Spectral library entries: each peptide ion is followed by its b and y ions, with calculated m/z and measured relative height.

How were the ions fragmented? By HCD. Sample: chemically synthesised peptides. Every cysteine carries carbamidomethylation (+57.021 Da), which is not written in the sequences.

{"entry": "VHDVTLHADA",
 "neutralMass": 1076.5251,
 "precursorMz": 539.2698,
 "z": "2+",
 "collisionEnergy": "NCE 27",
 "peakList": [[205.0819, 3, "y2"], [237.1346, 75, "b2"], [276.1190, 6, "y3"], [352.1616, 21, "b3"], [401.7140, 47, "b7 2+"], [413.1779, 23, "y4"], [437.2325, 28, "b8 2+"], [451.2299, 4, "b4"], [489.7356, 100, "y9 2+"], [494.7460, 34, "b9 2+"], [526.2620, 5, "y5"], [552.2776, 3, "b5"], [627.3097, 12, "y6"], [665.3617, 18, "b6"], [726.3781, 15, "y7"], [802.4206, 4, "b7"], [841.4050, 80, "y8"]]}

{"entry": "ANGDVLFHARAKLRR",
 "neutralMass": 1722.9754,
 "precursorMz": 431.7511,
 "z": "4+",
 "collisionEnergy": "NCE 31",
 "peakList": [[175.1190, 51, "y1"], [186.0873, 16, "b2"], [243.1088, 2, "b3"], [336.5493, 13, "y8 3+"], [385.5721, 44, "y9 3+"], [423.2668, 85, "y10 3+"], [435.7909, 13, "y7 2+"], [456.2896, 79, "y11 3+"], [494.6319, 20, "y12 3+"], [504.3203, 23, "y8 2+"], [513.6390, 100, "y13 3+"], [517.2952, 12, "b14 3+"], [551.6534, 19, "y14 3+"], [577.8545, 63, "y9 2+"], [634.3965, 49, "y10 2+"], [683.9307, 14, "y11 2+"], [741.4442, 3, "y12 2+"], [769.9550, 3, "y13 2+"]]}

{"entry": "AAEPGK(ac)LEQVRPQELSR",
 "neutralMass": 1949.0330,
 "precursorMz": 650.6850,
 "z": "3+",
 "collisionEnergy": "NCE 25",
 "peakList": [[143.0815, 14, "b2"], [272.1241, 7, "b3"], [443.2487, 3, "y7 2+"], [556.8122, 4, "y9 2+"], [621.3335, 10, "y10 2+"], [677.8755, 18, "y11 2+"], [762.9283, 3, "y12 2+"], [791.4390, 8, "y13 2+"], [839.9654, 100, "y14 2+"], [904.4867, 10, "y15 2+"]]}

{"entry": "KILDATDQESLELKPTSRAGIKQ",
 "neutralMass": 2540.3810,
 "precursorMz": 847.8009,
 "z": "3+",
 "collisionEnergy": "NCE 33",
 "peakList": [[147.0764, 8, "y1"], [242.1863, 12, "b2"], [275.1714, 6, "y2"], [355.2704, 6, "b3"], [470.2973, 7, "b4"], [479.2774, 5, "y9 2+"], [507.7588, 2, "b9 2+"], [516.3140, 1, "y5"], [541.3344, 3, "b5"], [543.3250, 4, "y10 2+"], [551.2748, 1, "b10 2+"], [599.8669, 1, "y11 2+"], [642.3821, 2, "b6"], [672.4152, 1, "y6"], [757.4091, 5, "b7"], [759.4471, 2, "y7"], [764.4463, 2, "y14 2+"], [828.9676, 1, "y15 2+"], [885.4677, 4, "b8"], [892.9969, 4, "y16 2+"], [950.5104, 3, "y17 2+"], [957.5476, 100, "y9"], [1001.0342, 4, "y18 2+"], [1014.5102, 4, "b9"], [1036.5527, 7, "y19 2+"], [1077.5737, 2, "b20 2+"], [1085.6426, 16, "y10"], [1094.0662, 9, "y20 2+"], [1101.5422, 5, "b10"], [1150.6083, 12, "y21 2+"], [1198.7267, 9, "y11"], [1207.1503, 3, "y22 2+"], [1214.6263, 2, "b11"], [1327.7692, 5, "y12"], [1343.6689, 4, "b12"], [1440.8533, 2, "y13"]]}

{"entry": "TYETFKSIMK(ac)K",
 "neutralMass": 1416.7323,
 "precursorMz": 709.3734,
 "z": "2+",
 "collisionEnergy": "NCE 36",
 "peakList": [[147.1128, 32, "y1"], [265.1183, 100, "b2"], [317.2183, 87, "y2"], [388.7386, 5, "y6 2+"], [394.1609, 34, "b3"], [448.2588, 61, "y3"], [462.2728, 7, "y7 2+"], [495.2086, 15, "b4"], [512.7966, 12, "y8 2+"], [561.3429, 24, "y4"], [577.3179, 19, "y9 2+"], [642.2770, 5, "b5"], [648.3749, 77, "y5"], [658.8496, 14, "y10 2+"], [776.4698, 53, "y6"], [857.4039, 13, "b7"], [923.5383, 37, "y7"], [970.4880, 6, "b8"], [1024.5859, 40, "y8"], [1101.5286, 5, "b9"], [1153.6285, 33, "y9"], [1316.6919, 2, "y10"]]}

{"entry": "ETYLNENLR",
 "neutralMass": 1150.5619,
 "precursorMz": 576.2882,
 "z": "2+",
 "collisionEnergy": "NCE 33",
 "peakList": [[175.1190, 13, "y1"], [231.0975, 9, "b2"], [288.2030, 4, "y2"], [394.1609, 3, "b3"], [402.2459, 14, "y3"], [461.2431, 2, "y7 2+"], [531.2885, 24, "y4"], [645.3315, 100, "y5"], [758.4155, 59, "y6"], [921.4789, 37, "y7"], [1022.5266, 3, "y8"]]}

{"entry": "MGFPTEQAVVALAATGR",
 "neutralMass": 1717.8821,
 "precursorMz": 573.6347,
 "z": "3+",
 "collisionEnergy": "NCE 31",
 "peakList": [[175.1190, 16, "y1"], [189.0692, 8, "b2"], [232.1404, 7, "y2"], [333.1881, 23, "y3"], [336.1376, 11, "b3"], [404.2252, 64, "y4"], [475.2623, 100, "y5"], [588.3464, 55, "y6"], [659.3835, 57, "y7"], [758.4519, 39, "y8"], [857.5203, 5, "y9"], [862.3763, 11, "b8"], [928.5574, 5, "y10"], [961.4448, 16, "b9"], [1060.5132, 9, "b10"], [1131.5503, 9, "b11"]]}

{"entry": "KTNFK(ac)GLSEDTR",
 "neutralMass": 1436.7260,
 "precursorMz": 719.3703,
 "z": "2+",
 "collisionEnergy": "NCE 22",
 "peakList": [[175.1190, 2, "y1"], [230.1499, 3, "b2"], [276.1666, 100, "y2"], [344.1928, 1, "b3"], [391.1936, 2, "y3"], [491.2613, 2, "b4"], [547.7775, 2, "y9 2+"], [604.7990, 2, "y10 2+"], [607.2682, 7, "y5"], [655.3228, 13, "y11 2+"], [661.3668, 10, "b5"], [777.3737, 16, "y7"], [831.4723, 5, "b7"], [947.4792, 8, "y8"], [1047.5470, 4, "b9"], [1094.5476, 5, "y9"], [1162.5739, 77, "b10"], [1208.5906, 11, "y10"], [1309.6383, 15, "y11"]]}

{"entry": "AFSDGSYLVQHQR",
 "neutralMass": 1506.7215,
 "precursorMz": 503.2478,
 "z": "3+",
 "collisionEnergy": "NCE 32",
 "peakList": [[175.1190, 19, "y1"], [219.1128, 39, "b2"], [303.1775, 27, "y2"], [306.1448, 3, "b3"], [334.1854, 3, "y5 2+"], [390.7274, 10, "y6 2+"], [440.2365, 52, "y3"], [472.2591, 24, "y7 2+"], [515.7751, 17, "y8 2+"], [544.2858, 52, "y9 2+"], [568.2950, 99, "y4"], [601.7993, 27, "y10 2+"], [645.3153, 91, "y11 2+"], [667.3634, 100, "y5"], [718.8495, 3, "y12 2+"], [780.4475, 79, "y6"], [943.5108, 32, "y7"], [1030.5428, 5, "y8"], [1087.5643, 12, "y9"]]}

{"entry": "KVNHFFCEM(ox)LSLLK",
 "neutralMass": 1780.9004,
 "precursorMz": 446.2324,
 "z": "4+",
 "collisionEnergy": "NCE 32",
 "peakList": [[147.1128, 100, "y1"], [228.1707, 2, "b2"], [230.6601, 1, "y4 2+"], [240.1399, 5, "b4 2+"], [260.1969, 76, "y2"], [313.6741, 7, "b5 2+"], [342.2136, 4, "b3"], [373.2809, 34, "y3"], [387.2083, 23, "b6 2+"], [403.8442, 4, "b9 3+"], [460.3130, 96, "y4"], [467.2236, 55, "b7 2+"], [479.2725, 30, "b4"], [531.7449, 60, "b8 2+"], [573.3970, 37, "y5"], [605.2626, 24, "b9 2+"], [626.3409, 11, "b5"], [720.4324, 4, "y6"], [773.4093, 15, "b6"], [933.4399, 4, "b7"], [1062.4825, 6, "b8"], [1209.5179, 1, "b9"]]}

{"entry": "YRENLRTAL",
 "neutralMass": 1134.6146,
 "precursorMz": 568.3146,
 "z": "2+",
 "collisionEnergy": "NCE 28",
 "peakList": [[132.1019, 18, "y1"], [203.1390, 22, "y2"], [304.1867, 9, "y3"], [320.1717, 32, "b2"], [416.7249, 86, "b6 2+"], [449.2143, 16, "b3"], [460.2878, 17, "y4"], [467.2487, 34, "b7 2+"], [486.7829, 21, "y8 2+"], [502.7672, 55, "b8 2+"], [563.2573, 14, "b4"], [573.3719, 18, "y5"], [676.3413, 13, "b5"], [687.4148, 31, "y6"], [816.4574, 100, "y7"]]}

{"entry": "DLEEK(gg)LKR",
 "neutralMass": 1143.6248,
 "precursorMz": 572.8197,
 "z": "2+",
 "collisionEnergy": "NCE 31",
 "peakList": [[175.1190, 46, "y1"], [229.1183, 44, "b2"], [303.2139, 25, "y2"], [329.7216, 4, "y4 2+"], [358.1609, 17, "b3"], [394.2429, 19, "y5 2+"], [416.2980, 28, "y3"], [458.7642, 57, "y6 2+"], [487.2035, 5, "b4"], [515.3062, 60, "y7 2+"], [658.4359, 43, "y4"], [729.3414, 7, "b5"], [787.4785, 73, "y5"], [842.4254, 7, "b6"], [916.5211, 100, "y6"], [970.5204, 3, "b7"]]}

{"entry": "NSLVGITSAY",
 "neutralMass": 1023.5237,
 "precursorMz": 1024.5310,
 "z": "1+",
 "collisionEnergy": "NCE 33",
 "peakList": [[182.0812, 11, "y1"], [202.0822, 25, "b2"], [253.1183, 10, "y2"], [315.1663, 100, "b3"], [414.2347, 18, "b4"], [471.2562, 38, "b5"], [584.3402, 22, "b6"]]}

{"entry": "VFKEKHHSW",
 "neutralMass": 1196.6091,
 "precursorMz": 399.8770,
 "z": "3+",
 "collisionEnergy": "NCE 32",
 "peakList": [[205.0972, 78, "y1"], [292.1292, 84, "y2"], [347.6746, 6, "y5 2+"], [429.1881, 100, "y3"], [453.7509, 7, "b7 2+"], [476.2434, 72, "y7 2+"], [497.2669, 6, "b8 2+"], [549.7776, 82, "y8 2+"], [566.2470, 58, "y4"], [694.3420, 40, "y5"], [823.3846, 77, "y6"], [951.4796, 16, "y7"]]}